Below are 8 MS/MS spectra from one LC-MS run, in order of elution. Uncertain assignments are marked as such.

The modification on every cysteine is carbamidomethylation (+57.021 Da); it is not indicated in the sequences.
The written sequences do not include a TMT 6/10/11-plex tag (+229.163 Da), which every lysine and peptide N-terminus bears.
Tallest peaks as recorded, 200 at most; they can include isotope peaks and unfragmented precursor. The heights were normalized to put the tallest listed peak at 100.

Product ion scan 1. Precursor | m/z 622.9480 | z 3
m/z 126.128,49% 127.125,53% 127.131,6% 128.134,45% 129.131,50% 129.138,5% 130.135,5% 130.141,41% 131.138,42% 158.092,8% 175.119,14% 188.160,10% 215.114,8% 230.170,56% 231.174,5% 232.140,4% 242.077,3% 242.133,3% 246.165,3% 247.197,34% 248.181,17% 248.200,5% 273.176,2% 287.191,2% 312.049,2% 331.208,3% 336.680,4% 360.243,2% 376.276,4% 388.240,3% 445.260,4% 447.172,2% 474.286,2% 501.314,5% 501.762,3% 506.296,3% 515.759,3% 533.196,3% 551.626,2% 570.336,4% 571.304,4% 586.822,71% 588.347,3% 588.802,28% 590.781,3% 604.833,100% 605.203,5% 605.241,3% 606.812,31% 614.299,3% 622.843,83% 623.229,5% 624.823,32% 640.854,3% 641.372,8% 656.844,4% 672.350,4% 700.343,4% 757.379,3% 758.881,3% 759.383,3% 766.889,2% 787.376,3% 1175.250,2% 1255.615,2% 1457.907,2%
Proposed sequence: GTGGSES[Phospho]SRAS[Phospho]GLVGR 0.30; alternatively GTGGS[Phospho]ESSRAS[Phospho]GLVGR 0.25; alternatively GTGGSESS[Phospho]RAS[Phospho]GLVGR 0.15; alternatively GTGGSES[Phospho]S[Phospho]RASGLVGR 0.05
Positional isomers that this scan does not fully resolve.
Fragment ions (top candidate): 175.119 (y1), 232.140 (y2), 331.208 (y3), 501.314 (y5), 287.191 (b1), 388.240 (b2), 445.260 (b3), 158.092 (y1-17), 215.114 (y2-17), 570.336 (y6-98), 641.372 (y7-98), 590.781 (y11-98^2), 571.304 (b5-18), 700.343 (b6-18), 787.376 (b7-98), 515.759 (b9-98^2), 360.243 (a2), 230.170 (tag ion), 126.128 (reporter ion), 127.125 (reporter ion), 127.131 (reporter ion), 128.134 (reporter ion), 129.131 (reporter ion), 129.138 (reporter ion), 130.135 (reporter ion), 130.141 (reporter ion), 131.138 (reporter ion), 231.174 (tag ion isotope)

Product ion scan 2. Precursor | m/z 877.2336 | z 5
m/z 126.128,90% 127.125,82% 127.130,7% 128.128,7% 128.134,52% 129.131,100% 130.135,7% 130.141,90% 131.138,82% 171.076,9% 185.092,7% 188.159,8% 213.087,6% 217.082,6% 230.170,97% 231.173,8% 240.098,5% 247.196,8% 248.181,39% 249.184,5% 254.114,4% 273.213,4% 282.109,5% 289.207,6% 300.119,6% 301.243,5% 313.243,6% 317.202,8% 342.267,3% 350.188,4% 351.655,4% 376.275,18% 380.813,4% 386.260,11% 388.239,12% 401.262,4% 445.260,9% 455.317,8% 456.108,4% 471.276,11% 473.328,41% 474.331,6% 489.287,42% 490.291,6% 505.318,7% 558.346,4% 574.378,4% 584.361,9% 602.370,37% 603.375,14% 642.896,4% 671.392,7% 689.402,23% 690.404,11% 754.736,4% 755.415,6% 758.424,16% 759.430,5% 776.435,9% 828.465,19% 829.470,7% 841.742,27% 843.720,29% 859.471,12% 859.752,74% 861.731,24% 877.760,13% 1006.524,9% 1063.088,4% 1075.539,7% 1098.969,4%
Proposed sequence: SATLSSTES[Phospho]TASEM[Oxidation]QEEM[Oxidation]KGSVEEPKPEEPK 0.40; alternatively SATLSSTESTAS[Phospho]EM[Oxidation]QEEM[Oxidation]KGSVEEPKPEEPK 0.15; alternatively SATLSSTESTASEM[Oxidation]QEEM[Oxidation]KGS[Phospho]VEEPKPEEPK 0.15; alternatively SATLSSTEST[Phospho]ASEM[Oxidation]QEEM[Oxidation]KGSVEEPKPEEPK 0.10
Positional isomers that this scan does not fully resolve.
Fragment ions (top candidate): 376.275 (y1), 473.328 (y2), 828.465 (y5), 471.276 (y8^3), 317.202 (b1), 388.239 (b2), 489.287 (b3), 602.370 (b4), 689.402 (b5), 776.435 (b6), 1006.524 (b8), 455.317 (y2-18), 584.361 (b4-18), 671.392 (b5-18), 758.424 (b6-18), 859.471 (b7-18), 1075.539 (b9-98), 289.207 (a1), 574.378 (a4), 230.170 (tag ion), 126.128 (reporter ion), 127.125 (reporter ion), 127.130 (reporter ion), 128.128 (reporter ion), 128.134 (reporter ion), 129.131 (reporter ion), 130.135 (reporter ion), 130.141 (reporter ion), 131.138 (reporter ion), 231.173 (tag ion isotope), 474.331 (y2 isotope), 490.291 (b3 isotope), 603.375 (b4 isotope), 690.404 (b5 isotope), 759.430 (b6-18 isotope), 829.470 (y5 isotope)

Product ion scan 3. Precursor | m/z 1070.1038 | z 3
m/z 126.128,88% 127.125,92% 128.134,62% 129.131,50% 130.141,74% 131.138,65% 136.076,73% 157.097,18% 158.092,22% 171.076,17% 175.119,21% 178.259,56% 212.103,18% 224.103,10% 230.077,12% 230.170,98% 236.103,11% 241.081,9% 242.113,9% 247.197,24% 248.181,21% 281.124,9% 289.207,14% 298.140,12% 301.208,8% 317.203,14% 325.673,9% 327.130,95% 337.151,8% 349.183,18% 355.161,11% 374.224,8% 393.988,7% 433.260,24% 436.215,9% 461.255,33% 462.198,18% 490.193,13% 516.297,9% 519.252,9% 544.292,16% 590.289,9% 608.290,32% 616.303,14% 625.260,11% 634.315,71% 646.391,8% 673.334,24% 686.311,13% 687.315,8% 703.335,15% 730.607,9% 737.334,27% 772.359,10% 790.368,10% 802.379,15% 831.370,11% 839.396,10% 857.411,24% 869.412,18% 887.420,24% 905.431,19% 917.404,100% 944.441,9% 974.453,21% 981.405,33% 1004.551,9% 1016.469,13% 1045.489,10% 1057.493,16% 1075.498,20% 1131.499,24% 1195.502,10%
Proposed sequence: SGSM[Oxidation]EEDVDTSPGGDYYTSPSS[Phospho]PTSSSR 0.80; alternatively SGSM[Oxidation]EEDVDTSPGGDYYTSPSSPT[Phospho]SSSR 0.05; alternatively SGSM[Oxidation]EEDVDTSPGGDYYTS[Phospho]PSSPTSSSR 0.05
Positional isomers that this scan does not fully resolve.
Fragment ions (top candidate): 175.119 (y1), 349.183 (y3), 436.215 (y4), 634.315 (y6), 317.203 (b1), 374.224 (b2), 461.255 (b3), 608.290 (b4), 737.334 (b5), 981.405 (b7), 1195.502 (b9), 158.092 (y1-17), 519.252 (y5-18), 616.303 (y6-18), 703.335 (y7-98), 790.368 (y8-98), 887.420 (y9-98), 974.453 (y10-98), 1075.498 (y11-98), 544.292 (b4-64), 673.334 (b5-64), 802.379 (b6-64), 917.404 (b7-64), 1016.469 (b8-64), 1131.499 (b9-64), 289.207 (a1), 433.260 (a3), 212.103 (int(PGG)), 224.103 (int(SPG-18)), 230.077 (int(GGD)), 242.113 (int(SPG)), 327.130 (int(PGGD)), 490.193 (int(PGGDY)), 136.076 (immonium Y), 230.170 (tag ion), 126.128 (reporter ion), 127.125 (reporter ion), 128.134 (reporter ion), 129.131 (reporter ion), 130.141 (reporter ion), 131.138 (reporter ion)

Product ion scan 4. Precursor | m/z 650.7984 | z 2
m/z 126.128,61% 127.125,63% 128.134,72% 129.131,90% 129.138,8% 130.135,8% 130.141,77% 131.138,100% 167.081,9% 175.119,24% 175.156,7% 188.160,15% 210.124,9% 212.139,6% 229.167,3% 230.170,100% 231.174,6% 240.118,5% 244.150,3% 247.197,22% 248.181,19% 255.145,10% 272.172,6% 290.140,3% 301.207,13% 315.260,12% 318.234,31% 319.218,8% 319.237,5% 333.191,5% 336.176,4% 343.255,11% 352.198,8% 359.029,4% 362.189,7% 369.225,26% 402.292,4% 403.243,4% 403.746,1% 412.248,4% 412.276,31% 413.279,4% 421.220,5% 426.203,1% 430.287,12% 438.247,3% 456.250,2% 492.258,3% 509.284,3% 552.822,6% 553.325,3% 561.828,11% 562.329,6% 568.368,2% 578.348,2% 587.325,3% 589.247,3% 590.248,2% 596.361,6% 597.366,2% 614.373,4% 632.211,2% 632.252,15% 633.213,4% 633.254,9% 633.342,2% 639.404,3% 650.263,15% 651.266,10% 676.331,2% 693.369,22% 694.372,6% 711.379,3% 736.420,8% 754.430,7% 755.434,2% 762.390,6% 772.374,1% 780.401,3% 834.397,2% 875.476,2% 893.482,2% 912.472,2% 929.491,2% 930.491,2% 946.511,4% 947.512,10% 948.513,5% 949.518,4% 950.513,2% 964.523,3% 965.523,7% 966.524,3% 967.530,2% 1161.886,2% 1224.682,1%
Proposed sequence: LS[Phospho]PSAS[Phospho]PPR 0.75; alternatively LS[Phospho]PS[Phospho]ASPPR 0.20
Positional isomers that this scan does not fully resolve.
Fragment ions (top candidate): 175.119 (y1), 272.172 (y2), 369.225 (y3), 343.255 (b1), 255.145 (y2-17), 352.198 (y3-17), 438.247 (y4-98), 509.284 (y5-98), 589.247 (y5-18), 693.369 (y7-98), 412.276 (b2-98), 596.361 (b4-98), 676.331 (b4-18), 834.397 (b6-98), 315.260 (a1), 230.170 (tag ion), 126.128 (reporter ion), 127.125 (reporter ion), 128.134 (reporter ion), 129.131 (reporter ion), 129.138 (reporter ion), 130.135 (reporter ion), 130.141 (reporter ion), 131.138 (reporter ion), 231.174 (tag ion isotope), 413.279 (b2-98 isotope), 590.248 (y5-18 isotope), 597.366 (b4-98 isotope), 694.372 (y7-98 isotope)

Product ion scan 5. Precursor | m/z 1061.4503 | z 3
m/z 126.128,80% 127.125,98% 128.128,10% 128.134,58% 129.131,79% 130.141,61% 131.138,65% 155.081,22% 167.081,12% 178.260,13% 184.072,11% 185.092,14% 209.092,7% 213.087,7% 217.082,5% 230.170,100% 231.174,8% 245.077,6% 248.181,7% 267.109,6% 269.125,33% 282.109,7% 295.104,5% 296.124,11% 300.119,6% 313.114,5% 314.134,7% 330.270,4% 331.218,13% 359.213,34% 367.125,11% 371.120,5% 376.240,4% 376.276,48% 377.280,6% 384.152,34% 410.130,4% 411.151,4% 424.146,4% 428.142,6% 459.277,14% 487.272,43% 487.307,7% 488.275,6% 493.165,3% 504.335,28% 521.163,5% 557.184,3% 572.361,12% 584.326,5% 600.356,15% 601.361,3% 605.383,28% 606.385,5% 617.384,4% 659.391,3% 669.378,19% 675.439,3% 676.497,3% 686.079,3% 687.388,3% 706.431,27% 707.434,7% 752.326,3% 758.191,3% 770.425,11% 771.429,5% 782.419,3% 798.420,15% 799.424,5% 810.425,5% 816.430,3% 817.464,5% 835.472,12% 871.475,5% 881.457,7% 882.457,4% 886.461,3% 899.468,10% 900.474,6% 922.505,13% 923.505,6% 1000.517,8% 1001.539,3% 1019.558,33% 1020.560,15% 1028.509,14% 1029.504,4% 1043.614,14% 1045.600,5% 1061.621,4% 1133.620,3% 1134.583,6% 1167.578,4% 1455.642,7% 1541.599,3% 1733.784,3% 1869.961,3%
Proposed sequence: EQLSET[Phospho]EGS[Phospho]GEDEPGNDPSETTQK 0.98
Mods: phosphorylation on T6 and phosphorylation on S9
Share of listed intensity explained: 84%
Fragment ions: 376.276 (y1), 504.335 (y2), 605.383 (y3), 706.431 (y4), 835.472 (y5), 922.505 (y6), 1019.558 (y7), 1134.583 (y8), 359.213 (b1), 487.272 (b2), 600.356 (b3), 687.388 (b4), 816.430 (b5), 487.307 (y2-17), 817.464 (y5-18), 1001.539 (y7-18), 669.378 (b4-18), 798.420 (b5-18), 899.468 (b6-98), 1028.509 (b7-98), 331.218 (a1), 459.277 (a2), 572.361 (a3), 659.391 (a4), 155.081 (int(PG)), 167.081 (int(PS-18)), 185.092 (int(PS)), 213.087 (int(DP)), 217.082 (int(SE)), 245.077 (int(ED)), 269.125 (int(PGN)), 282.109 (int(DPS-18)), 296.124 (int(PSE-18)), 300.119 (int(DPS)), 314.134 (int(PSE)), 384.152 (int(PGND)), 230.170 (tag ion), 126.128 (reporter ion), 127.125 (reporter ion), 128.128 (reporter ion), 128.134 (reporter ion), 129.131 (reporter ion), 130.141 (reporter ion), 131.138 (reporter ion), 231.174 (tag ion isotope), 377.280 (y1 isotope), 488.275 (b2 isotope), 601.361 (b3 isotope), 606.385 (y3 isotope), 707.434 (y4 isotope), 799.424 (b5-18 isotope), 900.474 (b6-98 isotope), 923.505 (y6 isotope), 1020.560 (y7 isotope), 1029.504 (b7-98 isotope)

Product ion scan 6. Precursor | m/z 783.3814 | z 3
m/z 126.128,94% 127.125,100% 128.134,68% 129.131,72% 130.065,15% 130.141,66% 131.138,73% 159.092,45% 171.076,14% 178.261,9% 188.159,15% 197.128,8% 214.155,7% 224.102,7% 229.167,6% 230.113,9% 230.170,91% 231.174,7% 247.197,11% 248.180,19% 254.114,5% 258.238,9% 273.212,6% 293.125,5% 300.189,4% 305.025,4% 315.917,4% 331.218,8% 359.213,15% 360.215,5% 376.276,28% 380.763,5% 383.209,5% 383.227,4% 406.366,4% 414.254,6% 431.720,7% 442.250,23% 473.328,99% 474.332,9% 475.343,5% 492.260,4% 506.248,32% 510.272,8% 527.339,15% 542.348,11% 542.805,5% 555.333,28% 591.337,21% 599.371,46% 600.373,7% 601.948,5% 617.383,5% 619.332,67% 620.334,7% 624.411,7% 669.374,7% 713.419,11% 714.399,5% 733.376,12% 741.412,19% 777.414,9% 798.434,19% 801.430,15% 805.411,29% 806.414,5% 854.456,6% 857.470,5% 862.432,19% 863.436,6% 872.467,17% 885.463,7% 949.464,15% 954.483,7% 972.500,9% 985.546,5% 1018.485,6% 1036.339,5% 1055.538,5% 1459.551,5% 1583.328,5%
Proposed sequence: EM[Oxidation]LWGSSTQLASDGS[Phospho]PK 0.99
Mods: oxidation on M2 and phosphorylation on S15
Share of listed intensity explained: 80%
Fragment ions: 376.276 (y1), 473.328 (y2), 359.213 (b1), 506.248 (b2), 619.332 (b3), 805.411 (b4), 862.432 (b5), 949.464 (b6), 542.348 (y3-98), 599.371 (y4-98), 300.189 (y4-98^2), 714.399 (y5-98), 801.430 (y6-98), 872.467 (y7-98), 985.546 (y8-98), 442.250 (b2-64), 555.333 (b3-64), 741.412 (b4-64), 798.434 (b5-64), 885.463 (b6-64), 972.500 (b7-64), 1018.485 (b7-18), 331.218 (a1), 591.337 (a3), 777.414 (a4), 230.113 (int(TQ)), 159.092 (immonium W), 230.170 (tag ion), 126.128 (reporter ion), 127.125 (reporter ion), 128.134 (reporter ion), 129.131 (reporter ion), 130.141 (reporter ion), 131.138 (reporter ion), 231.174 (tag ion isotope), 360.215 (b1 isotope), 474.332 (y2 isotope), 600.373 (y4-98 isotope), 620.334 (b3 isotope), 806.414 (b4 isotope), 863.436 (b5 isotope)

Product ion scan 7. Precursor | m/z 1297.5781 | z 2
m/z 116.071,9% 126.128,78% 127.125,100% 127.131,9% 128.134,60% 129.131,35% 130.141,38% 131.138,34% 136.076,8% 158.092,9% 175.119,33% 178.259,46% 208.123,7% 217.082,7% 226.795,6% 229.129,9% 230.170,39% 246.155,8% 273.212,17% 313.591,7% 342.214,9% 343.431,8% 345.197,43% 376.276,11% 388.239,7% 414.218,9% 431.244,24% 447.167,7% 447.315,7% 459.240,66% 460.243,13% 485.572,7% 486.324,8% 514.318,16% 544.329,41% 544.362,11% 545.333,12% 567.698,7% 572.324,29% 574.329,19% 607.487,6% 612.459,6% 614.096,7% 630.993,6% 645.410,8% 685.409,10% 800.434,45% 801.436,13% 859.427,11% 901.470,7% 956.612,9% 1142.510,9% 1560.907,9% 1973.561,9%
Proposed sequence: DNLLDTYSADQGDS[Phospho]SEGGTLAR 0.45; alternatively DNLLDTYSADQGDSS[Phospho]EGGTLAR 0.35; alternatively DNLLDTYS[Phospho]ADQGDSSEGGTLAR 0.05
Positional isomers that this scan does not fully resolve.
Fragment ions (top candidate): 175.119 (y1), 246.155 (y2), 574.329 (y6), 345.197 (b1), 459.240 (b2), 572.324 (b3), 685.409 (b4), 800.434 (b5), 158.092 (y1-17), 229.129 (y2-17), 342.214 (y3-17), 859.427 (y9-98), 431.244 (a2), 544.329 (a3), 217.082 (int(DT)), 136.076 (immonium Y), 230.170 (tag ion), 126.128 (reporter ion), 127.125 (reporter ion), 127.131 (reporter ion), 128.134 (reporter ion), 129.131 (reporter ion), 130.141 (reporter ion), 131.138 (reporter ion), 460.243 (b2 isotope), 545.333 (a3 isotope), 801.436 (b5 isotope)

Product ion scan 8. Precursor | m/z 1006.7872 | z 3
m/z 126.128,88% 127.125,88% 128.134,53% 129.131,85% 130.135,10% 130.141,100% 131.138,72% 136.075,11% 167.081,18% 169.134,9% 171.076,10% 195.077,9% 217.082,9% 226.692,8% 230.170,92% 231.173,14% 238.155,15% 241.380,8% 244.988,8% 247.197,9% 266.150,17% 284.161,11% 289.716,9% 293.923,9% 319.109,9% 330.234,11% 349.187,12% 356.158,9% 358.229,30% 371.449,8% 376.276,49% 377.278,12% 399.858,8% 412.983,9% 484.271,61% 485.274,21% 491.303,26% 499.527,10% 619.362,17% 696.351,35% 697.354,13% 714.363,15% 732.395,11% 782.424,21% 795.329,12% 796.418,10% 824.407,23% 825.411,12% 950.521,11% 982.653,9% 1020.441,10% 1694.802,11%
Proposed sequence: QGS[Phospho]PDQVS[Phospho]PVSEM[Oxidation]TSTSLYQDK 0.70
Fragment ions: 376.276 (y1), 491.303 (y2), 619.362 (y3), 782.424 (y4), 358.229 (b1), 484.271 (b3-98), 696.351 (b5-98), 824.407 (b6-98), 330.234 (a1), 217.082 (int(SE)), 266.150 (int(PVS-18)), 284.161 (int(PVS)), 136.075 (immonium Y), 230.170 (tag ion), 126.128 (reporter ion), 127.125 (reporter ion), 128.134 (reporter ion), 129.131 (reporter ion), 130.135 (reporter ion), 130.141 (reporter ion), 131.138 (reporter ion), 231.173 (tag ion isotope), 377.278 (y1 isotope), 485.274 (b3-98 isotope), 697.354 (b5-98 isotope), 825.411 (b6-98 isotope)

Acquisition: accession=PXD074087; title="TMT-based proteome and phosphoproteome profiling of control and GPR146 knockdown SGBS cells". The biological source of the sample is Homo sapiens. The study asks how the orphan receptor GPR146 shapes protein abundance and phosphorylation signalling in human SGBS preadipocytes. Control and GPR146 knockdown cells (three replicates each) were multiplexed with TMT6plex and analysed as total proteome input and as TiO2-enriched phosphopeptides, each fractionated by high-pH reversed phase. Urea lysis, TCEP/chloroacetamide, Lys-C/trypsin digestion, HLB desalting; TiO2 phosphopeptide enrichment; TMT6plex labelling, pooling, high-pH RP fractionation; nLC1000 with 50 cm EasySpray C18, 70 min gradient, Orbitrap Fusion Lumos DDA positive mode, HCD. Protease for the digest: trypsin. Setup: Orbitrap Fusion Lumos, HCD.